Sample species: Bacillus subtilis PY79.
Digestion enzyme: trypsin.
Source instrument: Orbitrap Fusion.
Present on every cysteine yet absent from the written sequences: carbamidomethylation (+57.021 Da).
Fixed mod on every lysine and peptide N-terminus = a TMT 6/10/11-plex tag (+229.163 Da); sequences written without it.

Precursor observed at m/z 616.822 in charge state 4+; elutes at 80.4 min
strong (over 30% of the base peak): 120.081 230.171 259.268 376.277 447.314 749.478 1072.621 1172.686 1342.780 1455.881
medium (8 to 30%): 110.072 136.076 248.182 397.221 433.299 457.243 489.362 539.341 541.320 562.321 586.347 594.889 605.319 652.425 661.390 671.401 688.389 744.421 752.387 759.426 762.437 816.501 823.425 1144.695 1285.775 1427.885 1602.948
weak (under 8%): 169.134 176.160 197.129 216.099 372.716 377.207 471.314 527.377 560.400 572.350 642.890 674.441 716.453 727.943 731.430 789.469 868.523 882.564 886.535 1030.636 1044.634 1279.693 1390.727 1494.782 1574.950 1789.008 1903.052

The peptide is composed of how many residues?
Length: 16 residues.

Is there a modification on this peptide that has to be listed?
Yes, this peptide has oxidation on M1.

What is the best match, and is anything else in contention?
M(ox)LDFAFSQYETHPLYK, 99%

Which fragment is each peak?
110.072  immonium H
120.081  immonium F
136.076  immonium Y
230.171  intact tag
376.277  y1
377.207  b1
539.341  y2
541.320  b3-CH4SO
605.319  b3
652.425  y3
688.389  b4-CH4SO
749.478  y4
752.387  b4
759.426  b5-CH4SO
823.425  b5
886.535  y5
1279.693  y8
1390.727  y9-NH3
1494.782  y10

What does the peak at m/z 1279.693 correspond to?
It is y8 at m/z 1279.693: the last 8 residues (YETHPLYK), charge 1+.

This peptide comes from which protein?
D-alanyl-D-alanine carboxypeptidase DacF (dacF, P38422), residues 272 to 287.